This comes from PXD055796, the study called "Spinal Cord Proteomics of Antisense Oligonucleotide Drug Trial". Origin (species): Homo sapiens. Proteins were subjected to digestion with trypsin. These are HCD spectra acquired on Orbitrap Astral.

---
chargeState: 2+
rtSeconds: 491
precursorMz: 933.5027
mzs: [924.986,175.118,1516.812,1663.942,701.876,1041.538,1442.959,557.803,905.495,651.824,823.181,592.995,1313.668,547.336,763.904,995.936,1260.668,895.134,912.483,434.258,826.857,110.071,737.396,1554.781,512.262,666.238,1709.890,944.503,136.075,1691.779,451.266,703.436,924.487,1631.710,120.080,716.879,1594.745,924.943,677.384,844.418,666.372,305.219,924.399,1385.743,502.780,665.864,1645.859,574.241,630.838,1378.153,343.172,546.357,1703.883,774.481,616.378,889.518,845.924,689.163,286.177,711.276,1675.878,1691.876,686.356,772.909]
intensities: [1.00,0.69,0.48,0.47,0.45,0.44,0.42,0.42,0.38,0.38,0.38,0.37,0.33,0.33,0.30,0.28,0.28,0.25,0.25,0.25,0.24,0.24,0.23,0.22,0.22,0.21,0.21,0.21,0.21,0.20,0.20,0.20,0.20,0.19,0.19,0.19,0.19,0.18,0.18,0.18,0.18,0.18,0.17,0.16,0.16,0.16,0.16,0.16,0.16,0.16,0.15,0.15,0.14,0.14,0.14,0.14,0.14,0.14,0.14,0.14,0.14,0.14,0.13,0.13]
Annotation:
mz,ion
175.118,y1 +R
905.495,y9
716.879,y13^2+
434.258,b1 +(+304.21)-E
547.336,b2 +L
703.436,b3 +R
1260.668,b8
630.838,b8^2+
701.876,b10^2+ +AA
737.396,b11^2+ +A
772.909,b12^2+ +A
1691.876,b13 +F
651.824,y12-NH3^2+
944.503,b5-NH3
557.803,b7-NH3^2+
763.904,b12-H2O^2+
924.487,parent-H2O^2+
924.986,parent-NH3^2+
120.080,imm(F)
Likeliest peptide: (+304.21)-ELREELGEAAAAFR
Confidence in the match: 99%
PTMs: a TMTpro tag on the N-terminus
Formula: C75[13C]7H133N21[15N]2O26
Monoisotopic mass: 1864.9968 Da
Explained intensity: 39%
Bond coverage: 9 of 13
From protein: U8 snoRNA-decapping enzyme (NUDT16, Q96DE0)
Taxon: Homo sapiens
Measured neutral mass: 1864.991 Da